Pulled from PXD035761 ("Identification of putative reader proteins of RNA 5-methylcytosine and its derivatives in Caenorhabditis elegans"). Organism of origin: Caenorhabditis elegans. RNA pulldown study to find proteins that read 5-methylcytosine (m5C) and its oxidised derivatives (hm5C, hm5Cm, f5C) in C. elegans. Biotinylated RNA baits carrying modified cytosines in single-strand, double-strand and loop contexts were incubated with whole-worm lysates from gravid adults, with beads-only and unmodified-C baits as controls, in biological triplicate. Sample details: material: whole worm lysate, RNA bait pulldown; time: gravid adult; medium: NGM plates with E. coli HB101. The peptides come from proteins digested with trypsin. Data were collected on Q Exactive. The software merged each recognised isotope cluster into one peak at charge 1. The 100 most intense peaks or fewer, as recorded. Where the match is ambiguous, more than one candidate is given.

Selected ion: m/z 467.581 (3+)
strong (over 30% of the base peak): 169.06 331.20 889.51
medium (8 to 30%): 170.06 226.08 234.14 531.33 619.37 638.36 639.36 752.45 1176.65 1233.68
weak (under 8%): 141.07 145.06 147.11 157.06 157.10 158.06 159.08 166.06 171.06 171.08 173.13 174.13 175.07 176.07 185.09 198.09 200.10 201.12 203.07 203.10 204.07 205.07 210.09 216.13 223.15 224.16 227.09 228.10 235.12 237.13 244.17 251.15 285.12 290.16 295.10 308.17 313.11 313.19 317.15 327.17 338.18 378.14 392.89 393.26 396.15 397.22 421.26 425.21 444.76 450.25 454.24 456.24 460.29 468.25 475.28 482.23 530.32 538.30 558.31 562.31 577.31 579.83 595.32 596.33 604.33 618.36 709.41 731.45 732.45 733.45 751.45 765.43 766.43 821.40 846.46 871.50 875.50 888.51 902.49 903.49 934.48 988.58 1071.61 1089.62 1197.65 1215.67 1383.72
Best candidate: no confident match
Precursor neutral mass: 1399.721 Da